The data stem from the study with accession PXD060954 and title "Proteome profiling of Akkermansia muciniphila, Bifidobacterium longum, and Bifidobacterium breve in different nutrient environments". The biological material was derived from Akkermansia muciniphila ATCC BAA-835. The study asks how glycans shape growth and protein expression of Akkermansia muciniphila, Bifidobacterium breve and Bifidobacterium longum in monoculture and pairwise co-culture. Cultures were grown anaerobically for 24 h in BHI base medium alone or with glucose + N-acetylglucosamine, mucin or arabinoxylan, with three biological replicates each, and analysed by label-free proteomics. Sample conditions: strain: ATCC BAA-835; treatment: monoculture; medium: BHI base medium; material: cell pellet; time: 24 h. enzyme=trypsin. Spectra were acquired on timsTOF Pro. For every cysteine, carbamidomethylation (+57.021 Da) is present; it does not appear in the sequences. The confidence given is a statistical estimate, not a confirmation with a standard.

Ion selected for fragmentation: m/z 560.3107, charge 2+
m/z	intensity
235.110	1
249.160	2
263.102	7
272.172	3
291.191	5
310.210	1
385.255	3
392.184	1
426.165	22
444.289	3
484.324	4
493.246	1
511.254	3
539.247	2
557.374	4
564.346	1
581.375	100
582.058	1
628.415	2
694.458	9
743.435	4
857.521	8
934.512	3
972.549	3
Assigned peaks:
* 272.172 = y2
* 385.255 = y3
* 484.324 = y4
* 581.375 = y5
* 291.191 = y5++
* 694.458 = y6
* 857.521 = y7
* 972.549 = y8
* 263.102 = b2
* 426.165 = b3
* 539.247 = b4
* 564.346 = y5-NH3
* 235.110 = a2
* 511.254 = a4
* 310.210 = internal-LPV
* 392.184 = internal-DYL
Candidate peptides:
  FDYLPVIPR	0.99
PTMs: none | Precursor mass error: -5.0 ppm | Share of listed intensity explained: 90% | Backbone bonds with an ion: 7 of 8 | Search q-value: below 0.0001 | Protein's organism: Akkermansia muciniphila | Precursor neutral mass: 1118.607 Da | Stretches of unproven order: P8-R9